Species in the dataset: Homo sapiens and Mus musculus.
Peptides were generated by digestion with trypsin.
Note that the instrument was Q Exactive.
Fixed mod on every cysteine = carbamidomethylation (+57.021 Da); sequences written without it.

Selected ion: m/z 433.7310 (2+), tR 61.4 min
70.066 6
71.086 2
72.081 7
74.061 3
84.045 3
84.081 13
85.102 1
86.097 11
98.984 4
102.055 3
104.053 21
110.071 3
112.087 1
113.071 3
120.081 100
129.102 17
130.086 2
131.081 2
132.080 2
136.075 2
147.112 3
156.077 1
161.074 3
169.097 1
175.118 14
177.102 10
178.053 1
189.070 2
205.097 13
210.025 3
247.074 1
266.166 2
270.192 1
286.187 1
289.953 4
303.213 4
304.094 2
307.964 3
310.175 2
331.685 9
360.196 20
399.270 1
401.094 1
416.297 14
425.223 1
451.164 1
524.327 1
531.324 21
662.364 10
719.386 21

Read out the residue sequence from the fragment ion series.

The precursor sits at m/z 433.7310 with charge 2+, so the neutral mass is 865.447 Da.

Reading from the C-terminal end, the y series starts at water plus a proton (19.018):
y1 175.118: +156.100 = R
y2 303.213: +128.095 = K
y3 416.297: +113.084 = L/I
y4 531.324: +115.027 = D
y5 662.364: +131.040 = M
y6 719.386: +57.022 = G
Gap from the last y ion to MH+: 147.07 = F

The b series is read from the N-terminus and starts from a proton (1.007):
b2 205.097: +204.090 = perhaps F + G (order unknown)
b4 451.164: +246.067 = perhaps D + M (order unknown)
What remains between the final b ion and the whole peptide (MH+, less water)? 397.28 = a stretch that the mass alone does not identify

Answer: the peptide is FGMDLKR, with calculated mass 865.448 Da. The masses do not tell L from I, so that choice is not read from the ladders.

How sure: almost certain, 99%
Peak identities: 84.081: K-17 immonium, 86.097: L/I immonium, 104.053: M immonium, 112.087: R-17 immonium, 120.081: F immonium, 161.074: GM-28 internal, 175.118: y1, 177.102: a2, 189.070: GM internal, 205.097: b2, 247.074: MD internal, 266.166: y4^2+, 286.187: y2-17, 303.213: y2, 304.094: GMD internal, 331.685: y5^2+, 360.196: y6^2+, 399.270: y3-17, 416.297: y3, 451.164: b4, 531.324: y4, 662.364: y5, 719.386: y6